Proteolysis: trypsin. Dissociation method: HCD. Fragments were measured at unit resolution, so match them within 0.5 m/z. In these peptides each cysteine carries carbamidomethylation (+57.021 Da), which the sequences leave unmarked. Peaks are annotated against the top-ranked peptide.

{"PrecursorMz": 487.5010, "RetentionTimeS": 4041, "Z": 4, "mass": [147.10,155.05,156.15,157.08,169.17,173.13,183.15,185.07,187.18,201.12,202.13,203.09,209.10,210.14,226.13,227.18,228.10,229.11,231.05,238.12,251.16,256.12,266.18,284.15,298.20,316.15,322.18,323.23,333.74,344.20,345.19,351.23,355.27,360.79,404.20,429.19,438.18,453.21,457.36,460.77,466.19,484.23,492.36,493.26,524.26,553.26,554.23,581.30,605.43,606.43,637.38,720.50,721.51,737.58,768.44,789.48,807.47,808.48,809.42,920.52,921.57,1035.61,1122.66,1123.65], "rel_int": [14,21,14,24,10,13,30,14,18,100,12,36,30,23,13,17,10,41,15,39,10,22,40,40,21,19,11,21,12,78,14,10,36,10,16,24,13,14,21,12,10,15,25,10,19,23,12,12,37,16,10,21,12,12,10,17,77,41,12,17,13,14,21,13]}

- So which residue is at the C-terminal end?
  Lysine, symbol K.

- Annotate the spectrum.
  - y1, 147.10
- y2, 284.15
- y3, 355.27
- y4, 492.36
- y5, 605.43
- y6, 720.50
- y6(2+), 360.79
- y7, 807.47
- y8, 920.52
- y8(2+), 460.77
- y9, 1035.61
- y10, 1122.66
- b2, 229.11
- b3, 344.20
- y2-18, 266.18
- y7-18, 789.48
- a2, 201.12
- a3, 316.15
- y4 isotope, 493.26
- y5 isotope, 606.43
- y6 isotope, 721.51
- y7 isotope, 808.48
- y8 isotope, 921.57
- y10 isotope, 1123.65

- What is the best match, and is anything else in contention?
  - LDDLPGTLSDLSDLHAHK (secure, 99%)

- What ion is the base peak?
  The ion a2 gives the peak at m/z 201.12; it corresponds to the first 2 residues (LD), charge 1+, minus CO.

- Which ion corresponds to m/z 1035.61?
  mz=1035.61; ion=y9; description=the last 9 residues (DLSDLHAHK), charge 1+

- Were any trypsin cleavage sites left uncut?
  There are none.